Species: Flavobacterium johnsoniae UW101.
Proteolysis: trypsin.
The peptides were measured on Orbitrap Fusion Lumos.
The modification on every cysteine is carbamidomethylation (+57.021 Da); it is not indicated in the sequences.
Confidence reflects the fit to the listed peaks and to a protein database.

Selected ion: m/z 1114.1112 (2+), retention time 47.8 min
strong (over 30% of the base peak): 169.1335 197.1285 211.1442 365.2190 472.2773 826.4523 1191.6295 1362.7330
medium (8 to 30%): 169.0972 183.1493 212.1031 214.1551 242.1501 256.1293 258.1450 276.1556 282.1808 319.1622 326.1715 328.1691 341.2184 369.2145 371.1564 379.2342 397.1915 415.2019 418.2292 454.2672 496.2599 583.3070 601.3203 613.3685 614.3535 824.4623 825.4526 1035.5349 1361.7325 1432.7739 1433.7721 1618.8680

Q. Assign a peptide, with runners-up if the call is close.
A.
1) LPAPVMSVAGLGVSFTVEPVEK: 0.99

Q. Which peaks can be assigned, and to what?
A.
  183.1493 a2
  211.1442 b2
  242.1501 int(AGL)
  258.1450 y2-H2O
  276.1556 y2
  282.1808 b3
  326.1715 int(VEP)
  328.1691 int(PVM)
  341.2184 int(VAGL)
  365.2190 int(PAPV)
  379.2342 b4
  415.2019 int(PVMS)
  454.2672 y4-H2O
  472.2773 y4
  496.2599 int(PAPVM)
  583.3070 y5-H2O
  601.3203 y5
  1035.5349 y9
  1191.6295 y11
  1361.7325 y13
  1432.7739 y14
  1433.7721 y14 13C
  1618.8680 y16

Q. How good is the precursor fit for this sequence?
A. Computed m/z 1114.1058, giving +4.9 ppm error.